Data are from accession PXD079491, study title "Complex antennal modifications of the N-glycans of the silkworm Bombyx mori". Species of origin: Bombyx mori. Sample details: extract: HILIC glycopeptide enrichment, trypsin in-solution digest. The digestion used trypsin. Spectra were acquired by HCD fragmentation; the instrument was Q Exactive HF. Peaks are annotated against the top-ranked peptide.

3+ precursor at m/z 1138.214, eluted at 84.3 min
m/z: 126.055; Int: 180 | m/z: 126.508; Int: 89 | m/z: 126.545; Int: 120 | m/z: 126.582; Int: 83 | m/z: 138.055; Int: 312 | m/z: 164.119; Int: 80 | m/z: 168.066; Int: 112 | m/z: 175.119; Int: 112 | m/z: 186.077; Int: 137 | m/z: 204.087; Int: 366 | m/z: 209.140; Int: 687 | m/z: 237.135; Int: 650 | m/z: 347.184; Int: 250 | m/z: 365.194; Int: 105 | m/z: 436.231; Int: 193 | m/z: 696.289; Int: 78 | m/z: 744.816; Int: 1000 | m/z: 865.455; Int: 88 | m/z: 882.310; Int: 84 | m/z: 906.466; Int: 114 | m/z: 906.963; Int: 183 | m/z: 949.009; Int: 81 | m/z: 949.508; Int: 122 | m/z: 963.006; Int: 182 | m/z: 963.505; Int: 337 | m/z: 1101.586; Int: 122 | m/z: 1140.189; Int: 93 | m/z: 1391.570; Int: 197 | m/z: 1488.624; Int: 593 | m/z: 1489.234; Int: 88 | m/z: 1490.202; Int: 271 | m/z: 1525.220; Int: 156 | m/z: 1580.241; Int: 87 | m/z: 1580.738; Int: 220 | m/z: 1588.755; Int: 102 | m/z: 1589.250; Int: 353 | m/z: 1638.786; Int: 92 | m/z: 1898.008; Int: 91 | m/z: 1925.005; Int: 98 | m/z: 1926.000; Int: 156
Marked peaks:
y1 +R: 175.119
y6: 882.310
y11: 1391.570
y11^2: 696.289
y12 +P: 1488.624
y12^2: 744.816
y29^2: 1588.755
b2 +HV: 237.135
b3 +Q: 365.194
b4 +A: 436.231
b10: 1101.586
b18^2: 906.466
b19 +L: 1925.005
b19^2: 963.006
y29-17^2: 1580.241
b3-18: 347.184
a2: 209.140
b18^2 M+1: 906.963
b19^2 M+1: 963.505
y29-17^2 M+1: 1580.738
y29^2 M+1: 1589.250
b19 M+1: 1926.000
Best candidate: HVQAPVTRPDAPVNNTGGLPPGQNIC(cam)EEC(cam)ER
Est. probability: 0.90
Modified residues: carbamidomethylation on C26 and carbamidomethylation on C29 | Calculated mass: 3411.6048 Da | Share of listed intensity explained: 70% | Cleavages seen: 9 of 30 | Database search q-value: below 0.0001 | Species: Bombyx mori | Order not fixed by the main ion series: H1-V2, P5-D10, A11-G18, P21-I25, C26-E30